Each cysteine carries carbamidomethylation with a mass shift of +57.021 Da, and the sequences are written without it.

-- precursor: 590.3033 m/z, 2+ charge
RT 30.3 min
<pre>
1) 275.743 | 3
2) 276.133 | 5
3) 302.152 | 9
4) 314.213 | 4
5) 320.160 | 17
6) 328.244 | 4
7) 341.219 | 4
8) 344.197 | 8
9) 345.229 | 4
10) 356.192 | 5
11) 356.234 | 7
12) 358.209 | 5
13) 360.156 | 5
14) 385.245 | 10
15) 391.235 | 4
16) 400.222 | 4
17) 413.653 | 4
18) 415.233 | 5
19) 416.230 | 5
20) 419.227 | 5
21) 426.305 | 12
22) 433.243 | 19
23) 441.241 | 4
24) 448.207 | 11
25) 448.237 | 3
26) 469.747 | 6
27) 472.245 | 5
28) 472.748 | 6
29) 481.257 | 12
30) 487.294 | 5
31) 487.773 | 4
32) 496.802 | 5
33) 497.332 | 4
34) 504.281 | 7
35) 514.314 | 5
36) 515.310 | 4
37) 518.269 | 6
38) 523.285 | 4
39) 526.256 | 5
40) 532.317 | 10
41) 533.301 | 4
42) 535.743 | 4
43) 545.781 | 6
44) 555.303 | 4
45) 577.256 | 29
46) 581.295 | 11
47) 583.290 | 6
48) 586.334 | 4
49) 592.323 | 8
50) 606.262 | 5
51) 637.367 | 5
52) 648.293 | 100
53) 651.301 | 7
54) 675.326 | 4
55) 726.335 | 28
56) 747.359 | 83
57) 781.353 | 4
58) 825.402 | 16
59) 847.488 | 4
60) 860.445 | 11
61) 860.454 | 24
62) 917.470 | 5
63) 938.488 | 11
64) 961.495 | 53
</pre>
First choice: AFTLVAEASDR (prob. 0.99)
Elemental formula: C51H82N14O18
Matched intensity: 53%
Cleavages seen: 5 of 10
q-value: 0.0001
Protein match: Multicopper oxidase PcoA (CCNA_01015, A0A0H3C598)
Location: 320-330
Organism: Caulobacter vibrioides
Measured neutral mass: 1178.592 Da
Stretches of unproven order: A1-F2, E7-R11
Marked peaks: 577.256 -> y5 | 648.293 -> y6 +A | 747.359 -> y7 +V | 860.445 -> y8 +L | 961.495 -> y9 +T | 320.160 -> b3 +AFT | 433.243 -> b4 +L | 532.317 -> b5 +V | 472.245 -> y9-H2O^2+ | 545.781 -> y10-H2O^2+ | 302.152 -> b3-H2O | 415.233 -> b4-H2O | 581.295 -> precursor-H2O^2+ | 385.245 -> int TLVA

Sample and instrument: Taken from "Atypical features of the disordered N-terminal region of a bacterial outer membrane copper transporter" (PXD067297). The sample under study is from Caulobacter vibrioides NA1000. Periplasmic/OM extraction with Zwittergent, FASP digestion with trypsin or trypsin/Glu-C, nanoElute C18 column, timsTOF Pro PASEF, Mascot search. Sample conditions: strain: NA1000; medium: PYE. Digestion: trypsin. The data come from timsTOF Pro.